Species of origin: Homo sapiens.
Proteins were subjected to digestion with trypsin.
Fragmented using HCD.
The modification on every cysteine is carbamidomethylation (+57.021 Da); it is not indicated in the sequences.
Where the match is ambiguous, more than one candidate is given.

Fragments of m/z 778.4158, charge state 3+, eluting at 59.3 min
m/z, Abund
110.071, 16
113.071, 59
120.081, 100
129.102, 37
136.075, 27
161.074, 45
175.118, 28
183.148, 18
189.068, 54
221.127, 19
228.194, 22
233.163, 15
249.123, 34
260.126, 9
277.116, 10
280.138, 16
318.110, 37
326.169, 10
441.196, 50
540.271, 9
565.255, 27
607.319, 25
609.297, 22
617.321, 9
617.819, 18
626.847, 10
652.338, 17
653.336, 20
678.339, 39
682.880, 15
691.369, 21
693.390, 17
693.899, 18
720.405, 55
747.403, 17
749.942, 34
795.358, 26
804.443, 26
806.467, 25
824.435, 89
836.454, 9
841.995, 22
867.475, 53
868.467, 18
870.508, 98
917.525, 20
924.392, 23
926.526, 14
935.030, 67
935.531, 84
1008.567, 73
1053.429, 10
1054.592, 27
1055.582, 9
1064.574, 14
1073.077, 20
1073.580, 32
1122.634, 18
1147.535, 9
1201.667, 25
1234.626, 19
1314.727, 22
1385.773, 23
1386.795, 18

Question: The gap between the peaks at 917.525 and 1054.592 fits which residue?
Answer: It works out to 137.067, which fits histidine (H) (residue mass 137.059).

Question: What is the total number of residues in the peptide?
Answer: It has 21 residues.

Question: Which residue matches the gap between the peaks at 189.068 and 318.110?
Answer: The gap equals 129.042 and corresponds to glutamate (E), which has a residue mass of 129.043.

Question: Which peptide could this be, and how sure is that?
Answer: GMEFEGAIIALFHLLATRTDK
Confidence in the match: high

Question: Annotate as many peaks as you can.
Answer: 691.369 is y6 | 804.443 is y7 +L | 917.525 is y8 +L | 1054.592 is y9 +H | 1201.667 is y10 +F | 1314.727 is y11 +L | 1385.773 is y12 +A | 693.390 is y12++ | 749.942 is y13++ +I | 806.467 is y14++ +I | 841.995 is y15++ +A | 870.508 is y16++ +G | 935.030 is y17++ +E | 1008.567 is y18++ +F | 1073.077 is y19++ +E | 189.068 is b2 +GM | 318.110 is b3 +E | 129.102 is y1-H2O | 926.526 is y17-NH3++ | 1064.574 is y19-NH3++ | 161.074 is a2 | 249.123 is internal EF-CO | 277.116 is internal EF | 110.071 is Imm-H | 120.081 is Imm-F | 935.531 is y17++ iso1 | 1073.580 is y19++ iso1